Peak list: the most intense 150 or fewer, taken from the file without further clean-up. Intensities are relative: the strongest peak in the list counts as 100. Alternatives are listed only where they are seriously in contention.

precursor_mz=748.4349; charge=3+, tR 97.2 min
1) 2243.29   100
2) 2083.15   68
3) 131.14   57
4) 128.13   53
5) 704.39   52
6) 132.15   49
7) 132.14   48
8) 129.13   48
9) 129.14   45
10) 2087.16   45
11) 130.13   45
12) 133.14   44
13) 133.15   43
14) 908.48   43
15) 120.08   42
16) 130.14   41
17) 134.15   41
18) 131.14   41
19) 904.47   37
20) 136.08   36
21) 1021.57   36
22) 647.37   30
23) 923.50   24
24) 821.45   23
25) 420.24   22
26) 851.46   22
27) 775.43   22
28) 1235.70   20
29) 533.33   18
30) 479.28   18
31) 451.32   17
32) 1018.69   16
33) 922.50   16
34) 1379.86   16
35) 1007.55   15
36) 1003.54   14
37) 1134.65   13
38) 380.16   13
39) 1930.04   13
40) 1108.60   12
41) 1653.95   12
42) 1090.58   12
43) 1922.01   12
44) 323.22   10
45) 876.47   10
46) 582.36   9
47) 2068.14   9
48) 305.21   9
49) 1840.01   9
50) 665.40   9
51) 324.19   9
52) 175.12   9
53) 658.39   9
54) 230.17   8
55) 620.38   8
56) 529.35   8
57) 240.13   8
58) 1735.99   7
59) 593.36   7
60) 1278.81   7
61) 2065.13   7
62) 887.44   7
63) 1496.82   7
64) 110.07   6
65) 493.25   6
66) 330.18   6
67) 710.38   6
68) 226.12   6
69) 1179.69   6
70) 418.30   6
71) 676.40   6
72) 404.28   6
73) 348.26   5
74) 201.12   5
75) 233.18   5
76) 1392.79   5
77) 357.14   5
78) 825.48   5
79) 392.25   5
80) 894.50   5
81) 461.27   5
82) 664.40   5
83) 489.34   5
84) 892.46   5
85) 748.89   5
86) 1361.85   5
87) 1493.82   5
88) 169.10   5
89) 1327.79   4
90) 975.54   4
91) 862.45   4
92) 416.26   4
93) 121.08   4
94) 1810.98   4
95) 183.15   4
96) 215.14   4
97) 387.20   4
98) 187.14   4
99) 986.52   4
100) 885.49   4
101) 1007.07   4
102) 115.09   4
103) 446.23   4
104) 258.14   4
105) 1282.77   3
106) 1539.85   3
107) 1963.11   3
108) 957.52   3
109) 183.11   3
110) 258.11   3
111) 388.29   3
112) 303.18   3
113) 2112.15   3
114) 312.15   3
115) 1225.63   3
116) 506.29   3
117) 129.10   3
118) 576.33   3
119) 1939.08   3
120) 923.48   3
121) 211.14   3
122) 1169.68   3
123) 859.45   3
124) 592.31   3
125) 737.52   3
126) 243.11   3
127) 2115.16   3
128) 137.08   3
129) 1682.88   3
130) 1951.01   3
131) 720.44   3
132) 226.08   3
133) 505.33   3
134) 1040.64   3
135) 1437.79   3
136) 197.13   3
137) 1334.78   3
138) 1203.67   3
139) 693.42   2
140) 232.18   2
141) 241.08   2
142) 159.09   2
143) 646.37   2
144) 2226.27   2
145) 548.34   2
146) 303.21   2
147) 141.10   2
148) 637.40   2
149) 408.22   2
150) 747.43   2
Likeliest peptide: not identified
Measured neutral mass: 2242.283 Da

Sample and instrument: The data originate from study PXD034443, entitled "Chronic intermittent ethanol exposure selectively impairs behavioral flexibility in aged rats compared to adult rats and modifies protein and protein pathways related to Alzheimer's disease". The sample analysed here came from Rattus norvegicus. Conditions of this sample: material: hippocampus; time: aged (70 weeks old at start); tmt mix: ethanol gavage and water gavage rats; fraction: 11. The peptides result from digestion with trypsin. Acquisition instrument: Q Exactive HF.